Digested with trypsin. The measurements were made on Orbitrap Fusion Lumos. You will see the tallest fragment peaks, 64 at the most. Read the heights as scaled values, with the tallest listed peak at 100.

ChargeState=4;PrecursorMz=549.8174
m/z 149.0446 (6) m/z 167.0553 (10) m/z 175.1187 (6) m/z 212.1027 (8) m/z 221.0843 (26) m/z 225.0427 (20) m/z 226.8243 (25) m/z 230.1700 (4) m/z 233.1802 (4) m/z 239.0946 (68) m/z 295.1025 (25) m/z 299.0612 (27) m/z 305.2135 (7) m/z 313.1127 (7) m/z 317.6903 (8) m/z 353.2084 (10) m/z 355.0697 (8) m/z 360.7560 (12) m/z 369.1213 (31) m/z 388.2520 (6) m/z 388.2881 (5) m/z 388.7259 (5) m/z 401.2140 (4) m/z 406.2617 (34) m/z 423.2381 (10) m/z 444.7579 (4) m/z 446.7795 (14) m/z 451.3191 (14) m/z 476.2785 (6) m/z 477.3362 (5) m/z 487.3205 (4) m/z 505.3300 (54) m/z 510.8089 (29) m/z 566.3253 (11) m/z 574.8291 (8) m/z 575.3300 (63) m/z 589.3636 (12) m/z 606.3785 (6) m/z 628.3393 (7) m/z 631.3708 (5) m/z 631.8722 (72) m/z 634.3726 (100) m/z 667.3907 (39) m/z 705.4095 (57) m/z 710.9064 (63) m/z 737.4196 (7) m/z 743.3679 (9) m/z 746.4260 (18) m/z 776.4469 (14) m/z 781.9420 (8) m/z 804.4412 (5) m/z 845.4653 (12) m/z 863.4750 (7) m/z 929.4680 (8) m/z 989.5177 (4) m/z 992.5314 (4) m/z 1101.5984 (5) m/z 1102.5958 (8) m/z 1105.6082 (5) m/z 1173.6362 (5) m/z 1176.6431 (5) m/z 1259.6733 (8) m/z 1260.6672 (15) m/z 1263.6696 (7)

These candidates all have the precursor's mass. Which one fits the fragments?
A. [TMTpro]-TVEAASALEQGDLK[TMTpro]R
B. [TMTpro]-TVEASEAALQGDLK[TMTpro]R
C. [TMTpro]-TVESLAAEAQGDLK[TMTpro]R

The answer is [TMTpro]-TVEAASALEQGDLK[TMTpro]R, option A. Matched fragment ions of the b and y series: 17 for A, 12 for B and 10 for C.

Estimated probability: 0.99
Peak assignments: 175.1187 -> y1 | 305.2135 -> cleaved tag | 360.7560 -> y3^2 | 406.2617 -> b1 | 446.7795 -> y5^2 | 477.3362 -> a2 | 487.3205 -> b2-H2O | 505.3300 -> b2 | 510.8089 -> y6^2 | 566.3253 -> y7-H2O^2 | 575.3300 -> y7^2 | 606.3785 -> a3 | 631.8722 -> y8^2 | 634.3726 -> b3 | 667.3907 -> y9^2 | 705.4095 -> b4 | 710.9064 -> y10^2 | 737.4196 -> y11-H2O^2 | 746.4260 -> y11^2 | 776.4469 -> b5 | 781.9420 -> y12^2 | 845.4653 -> b6-H2O | 863.4750 -> b6 | 1176.6431 -> b9
Likely interfering peptide: [TMTpro]-GNLMSVDVQPER [z=3] - 401.2140 -> y3 | 476.2785 -> b2 | 589.3636 -> b3 | 628.3393 -> y5 | 743.3679 -> y6 | 929.4680 -> y8